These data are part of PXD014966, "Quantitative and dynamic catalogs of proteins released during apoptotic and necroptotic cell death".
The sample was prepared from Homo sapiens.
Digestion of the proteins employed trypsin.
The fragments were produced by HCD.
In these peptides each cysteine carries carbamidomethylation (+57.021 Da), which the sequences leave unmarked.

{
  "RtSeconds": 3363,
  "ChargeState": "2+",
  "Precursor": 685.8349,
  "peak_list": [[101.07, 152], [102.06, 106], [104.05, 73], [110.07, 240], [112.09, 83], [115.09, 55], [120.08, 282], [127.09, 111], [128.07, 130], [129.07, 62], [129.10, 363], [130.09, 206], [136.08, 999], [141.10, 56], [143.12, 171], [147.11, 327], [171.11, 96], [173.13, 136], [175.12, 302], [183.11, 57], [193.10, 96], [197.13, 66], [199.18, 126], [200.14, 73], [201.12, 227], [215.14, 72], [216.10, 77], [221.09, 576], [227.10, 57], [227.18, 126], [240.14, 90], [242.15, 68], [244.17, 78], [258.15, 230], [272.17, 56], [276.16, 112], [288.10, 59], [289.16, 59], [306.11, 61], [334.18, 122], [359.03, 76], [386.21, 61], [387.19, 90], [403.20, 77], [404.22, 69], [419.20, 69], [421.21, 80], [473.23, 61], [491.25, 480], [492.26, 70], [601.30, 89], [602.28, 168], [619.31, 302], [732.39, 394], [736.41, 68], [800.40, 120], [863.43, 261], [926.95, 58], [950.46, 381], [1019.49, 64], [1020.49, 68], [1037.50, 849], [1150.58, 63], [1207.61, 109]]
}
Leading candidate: YGISSMIQSQEK (firm, 99%)
Modifications: none; Formula: C58H95N15O21S; Precursor error: +0.4 ppm; Matched intensity: 76%; Bonds covered: 11 of 11; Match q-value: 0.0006; Protein match: Aspartate--tRNA ligase, cytoplasmic (DARS1, P14868); Residues: 29-40; Order not shown by the fragments: none
Annotation:
m/z 147.11: y_1
m/z 276.16: y_2
m/z 404.22: y_3
m/z 491.25: y_4
m/z 619.31: y_5
m/z 732.39: y_6
m/z 863.43: y_7
m/z 950.46: y_8
m/z 1037.50: y_9
m/z 1150.58: y_10
m/z 1207.61: y_11
m/z 221.09: b_2
m/z 334.18: b_3
m/z 421.21: b_4
m/z 129.10: y_1-H2O
m/z 130.09: y_1-NH3
m/z 258.15: y_2-H2O
m/z 386.21: y_3-H2O
m/z 387.19: y_3-NH3
m/z 601.30: y_5-H2O
m/z 602.28: y_5-NH3
m/z 1019.49: y_9-H2O
m/z 403.20: b_4-H2O
m/z 193.10: a_2
m/z 143.12: int GI-CO
m/z 171.11: int GI
m/z 173.13: int IS-CO
m/z 183.11: int IS-H2O
m/z 201.12: int IS
m/z 216.10: int QS
m/z 242.15: int IQ
m/z 288.10: int SSM-H2O
m/z 306.11: int SSM
m/z 419.20: int ISSM
m/z 101.07: imm Q
m/z 102.06: imm E
m/z 104.05: imm M
m/z 136.08: imm Y
m/z 1020.49: y_9-H2O isotope